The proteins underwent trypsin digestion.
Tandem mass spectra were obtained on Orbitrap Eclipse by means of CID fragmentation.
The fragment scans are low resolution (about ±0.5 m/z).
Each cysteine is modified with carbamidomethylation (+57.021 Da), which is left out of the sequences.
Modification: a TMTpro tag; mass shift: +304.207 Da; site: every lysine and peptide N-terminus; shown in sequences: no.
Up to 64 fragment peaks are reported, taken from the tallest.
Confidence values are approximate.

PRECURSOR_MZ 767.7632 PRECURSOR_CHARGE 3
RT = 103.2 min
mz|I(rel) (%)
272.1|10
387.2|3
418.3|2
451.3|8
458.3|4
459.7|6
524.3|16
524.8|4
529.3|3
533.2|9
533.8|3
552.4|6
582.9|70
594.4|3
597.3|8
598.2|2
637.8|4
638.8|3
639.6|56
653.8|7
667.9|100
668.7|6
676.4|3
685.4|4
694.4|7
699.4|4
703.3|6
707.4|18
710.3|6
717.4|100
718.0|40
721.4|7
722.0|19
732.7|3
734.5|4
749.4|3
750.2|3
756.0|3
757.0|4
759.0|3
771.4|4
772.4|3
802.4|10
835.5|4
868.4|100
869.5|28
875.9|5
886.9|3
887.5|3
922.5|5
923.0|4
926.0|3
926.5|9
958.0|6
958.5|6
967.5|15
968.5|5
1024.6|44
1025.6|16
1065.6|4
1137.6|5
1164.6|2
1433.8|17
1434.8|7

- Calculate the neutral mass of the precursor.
  M = (m/z − 1.00728) × 3 = 2300.268 Da.

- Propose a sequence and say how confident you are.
  QFAALTEVLGVPELAADPR 0.99

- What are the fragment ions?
  272.1	y2
387.2	y3
458.3	y4
529.3	y5
771.4	y7
868.4	y8
967.5	y9
1024.6	y10
1137.6	y11
835.5	b5
1065.6	b7
533.2	b7^2
1164.6	b8
582.9	b8^2
639.6	b9^2
667.9	b10^2
1433.8	b11
717.4	b11^2
886.9	b14^2
922.5	b15^2
958.0	b16^2
757.0	b12-H2O^2
552.4	a2
694.4	a4
926.5	y18-NH3^2 or y18-H2O^2
869.5	y8+i
968.5	y9+i
1025.6	y10+i
1434.8	b11+i

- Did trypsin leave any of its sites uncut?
  Zero.

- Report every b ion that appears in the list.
  b5, b7, b8, b9, b10, b11, b14, b15 and b16.

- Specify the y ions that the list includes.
  y2, y3, y4, y5, y7, y8, y9, y10 and y11.

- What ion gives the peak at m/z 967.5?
  That peak, m/z 967.5, is y9: the last 9 residues (VPELAADPR), charge 1+.